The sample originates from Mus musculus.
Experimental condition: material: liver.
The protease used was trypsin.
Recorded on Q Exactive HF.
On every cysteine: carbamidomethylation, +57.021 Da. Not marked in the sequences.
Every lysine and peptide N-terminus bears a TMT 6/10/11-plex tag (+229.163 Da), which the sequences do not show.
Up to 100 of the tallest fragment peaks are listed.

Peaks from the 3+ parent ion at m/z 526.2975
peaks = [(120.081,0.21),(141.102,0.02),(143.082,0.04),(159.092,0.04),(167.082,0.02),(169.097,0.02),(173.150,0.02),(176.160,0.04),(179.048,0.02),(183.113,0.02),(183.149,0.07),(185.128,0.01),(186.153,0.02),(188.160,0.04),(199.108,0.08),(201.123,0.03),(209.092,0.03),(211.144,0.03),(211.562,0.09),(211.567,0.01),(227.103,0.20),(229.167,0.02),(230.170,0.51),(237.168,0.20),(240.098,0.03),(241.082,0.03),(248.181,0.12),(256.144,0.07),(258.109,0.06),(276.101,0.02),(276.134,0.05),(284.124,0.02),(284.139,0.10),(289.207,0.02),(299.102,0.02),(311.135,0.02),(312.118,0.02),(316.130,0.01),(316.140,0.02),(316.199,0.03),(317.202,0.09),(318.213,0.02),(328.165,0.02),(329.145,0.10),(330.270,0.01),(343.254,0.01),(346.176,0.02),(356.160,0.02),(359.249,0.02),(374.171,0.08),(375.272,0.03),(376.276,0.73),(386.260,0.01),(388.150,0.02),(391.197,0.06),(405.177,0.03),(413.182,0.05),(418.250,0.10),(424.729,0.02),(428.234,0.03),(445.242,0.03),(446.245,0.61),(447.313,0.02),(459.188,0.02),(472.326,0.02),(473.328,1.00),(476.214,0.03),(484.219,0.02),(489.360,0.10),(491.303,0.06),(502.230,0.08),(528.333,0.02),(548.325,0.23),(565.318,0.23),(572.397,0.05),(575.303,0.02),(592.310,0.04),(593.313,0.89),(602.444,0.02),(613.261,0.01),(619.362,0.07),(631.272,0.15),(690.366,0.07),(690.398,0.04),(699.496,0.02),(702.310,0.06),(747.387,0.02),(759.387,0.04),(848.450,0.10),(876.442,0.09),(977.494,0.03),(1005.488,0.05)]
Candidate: SEFPWEVPK
Posterior probability: 99%
Lower-ranked matches: none close
Molecular formula: C70[13C]8H115N13[15N]2O19
Calculated monoisotopic mass: 1575.8703 Da
Matched intensity: 66%
Protein's organism: Mus musculus
Observed mass: 1575.871 Da
Stretches of unproven order: none
Peak assignments:
376.276 → y1
473.328 → y2
237.168 → y2^2+
572.397 → y3
317.202 → b1
446.245 → b2
593.313 → b3
690.366 → b4
876.442 → b5
1005.488 → b6
359.249 → y1-NH3
428.234 → b2-H2O
575.303 → b3-H2O
289.207 → a1
418.250 → a2
565.318 → a3
848.450 → a5
977.494 → a6
256.144 → int PW-CO
284.139 → int PW
316.130 → int WE
356.160 → int EFP-H2O
374.171 → int EFP
413.182 → int PWE
120.081 → imm(F)
159.092 → imm(W)
230.170 → cleaved tag